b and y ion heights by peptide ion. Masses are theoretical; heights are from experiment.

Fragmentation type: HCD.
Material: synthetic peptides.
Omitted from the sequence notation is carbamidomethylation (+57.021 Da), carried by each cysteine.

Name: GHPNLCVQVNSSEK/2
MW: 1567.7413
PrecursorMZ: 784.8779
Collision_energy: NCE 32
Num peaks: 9
147.113 21 y1
195.088 100 b2
564.262 24 y5
663.331 18 y6
687.838 31 y12^2
791.389 16 y7
906.425 15 b8
1050.488 31 y9
1374.668 78 y12

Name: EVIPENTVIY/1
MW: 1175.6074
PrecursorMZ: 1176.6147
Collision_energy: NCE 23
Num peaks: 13
229.118 1 b2
295.165 1 y2
342.202 2 b3
439.255 1 b4
568.298 2 b5
609.324 2 y5
682.341 5 b6
738.367 1 y6
783.388 19 b7
835.420 100 y7
882.457 65 b8
948.504 10 y8
995.541 59 b9

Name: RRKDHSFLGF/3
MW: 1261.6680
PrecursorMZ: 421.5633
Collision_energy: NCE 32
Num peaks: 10
166.086 100 y1
223.108 36 y2
278.669 8 b4^2
313.210 2 b2
347.199 2 b5^2
390.715 15 b6^2
464.249 54 b7^2
520.791 31 b8^2
549.302 43 b9^2
556.331 13 b4

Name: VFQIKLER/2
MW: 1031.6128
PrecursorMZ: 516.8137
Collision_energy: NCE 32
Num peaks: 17
175.119 16 y1
247.144 24 b2
273.174 1 y4^2
304.162 7 y2
329.716 1 y5^2
375.203 33 b3
393.745 23 y6^2
417.246 24 y3
467.279 100 y7^2
488.287 39 b4
545.341 62 y4
616.382 1 b5
658.425 78 y5
729.466 2 b6
786.483 89 y6
858.508 2 b7
933.552 14 y7

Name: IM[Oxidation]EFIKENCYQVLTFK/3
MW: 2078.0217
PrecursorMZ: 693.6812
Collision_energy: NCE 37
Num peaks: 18
147.113 100 y1
261.127 43 b2
294.181 96 y2
390.169 23 b3
395.229 88 y3
508.313 75 y4
511.255 10 b8^2
537.238 26 b4
607.381 46 y5
715.361 30 y11^2
735.440 23 y6
771.903 10 y12^2
845.437 8 y13^2
898.503 44 y7
1058.534 14 y8
1172.577 19 y9
1301.620 35 y10
1429.714 19 y11

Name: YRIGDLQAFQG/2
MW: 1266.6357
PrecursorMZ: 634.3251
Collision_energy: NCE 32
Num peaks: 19
204.098 51 y2
320.172 11 b2
351.166 14 y3
359.698 9 b6^2
422.203 2 y4
423.727 37 b7^2
433.256 2 b3
459.246 30 b8^2
490.277 2 b4
532.780 3 b9^2
550.262 1 y5
596.809 1 b10^2
605.304 41 b5
718.388 22 b6
846.447 60 b7
917.484 100 b8
948.479 1 y9
1064.552 49 b9
1104.580 1 y10

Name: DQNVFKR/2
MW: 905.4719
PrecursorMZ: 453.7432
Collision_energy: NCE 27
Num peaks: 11
175.119 38 y1
244.093 51 b2
303.214 11 y2
332.200 11 y5^2
358.136 23 b3
396.230 42 y6^2
450.282 64 y3
457.204 12 b4
549.351 24 y4
663.394 100 y5
791.452 3 y6

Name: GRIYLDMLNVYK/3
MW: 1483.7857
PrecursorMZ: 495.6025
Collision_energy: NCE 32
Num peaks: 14
147.113 26 y1
214.130 7 b2
310.176 39 y2
318.689 6 y5^2
327.214 15 b3
409.245 11 y3
490.277 52 b4
523.287 38 y4
603.361 18 b5
636.372 41 y5
718.388 100 b6
767.412 14 y6
849.429 25 b7
882.439 14 y7

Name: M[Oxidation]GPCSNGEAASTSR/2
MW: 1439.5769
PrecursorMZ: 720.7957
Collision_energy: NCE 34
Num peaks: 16
175.119 7 y1
205.064 16 b2
262.151 9 y2
302.117 11 b3
363.199 10 y3
450.231 27 y4
521.268 29 y5
592.305 41 y6
618.767 100 y12^2
647.278 11 y13^2
778.369 61 y8
892.412 54 y9
979.444 78 y10
1139.475 31 y11
1236.527 20 y12
1293.549 16 y13

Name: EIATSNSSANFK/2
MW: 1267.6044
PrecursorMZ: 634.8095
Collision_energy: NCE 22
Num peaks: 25
147.113 7 y1
243.134 47 b2
294.181 11 y2
314.171 17 b3
384.188 1 y7^2
408.224 10 y3
415.219 10 b4
427.704 3 y8^2
478.228 24 y9^2
479.261 7 y4
502.251 2 b5
513.746 35 y10^2
566.293 15 y5
570.288 4 y11^2
616.294 2 b6
653.325 26 y6
703.326 1 b7
767.368 40 y7
790.358 1 b8
854.400 84 y8
861.395 1 b9
955.448 59 y9
975.438 2 b10
1026.485 100 y10
1122.506 2 b11

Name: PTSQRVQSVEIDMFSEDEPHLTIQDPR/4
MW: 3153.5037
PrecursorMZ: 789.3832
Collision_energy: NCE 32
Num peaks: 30
175.119 10 y1
199.108 5 b2
272.172 100 y2
387.199 1 y3
399.217 5 b7^2
442.733 6 b8^2
490.270 1 y8^2
492.267 2 b9^2
515.257 1 y4
538.796 3 y9^2
556.788 12 b10^2
570.299 1 b5
613.330 1 b11^2
628.341 1 y5
660.831 1 y11^2
669.368 2 b6
670.844 13 b12^2
729.389 5 y6
768.868 2 y13^2
797.426 4 b7
842.473 3 y7
884.458 3 b8
907.923 2 y15^2
965.436 3 y16^2
979.532 2 y8
983.527 4 b9
1076.585 5 y9
1112.569 6 b10
1225.654 2 b11
1340.680 2 b12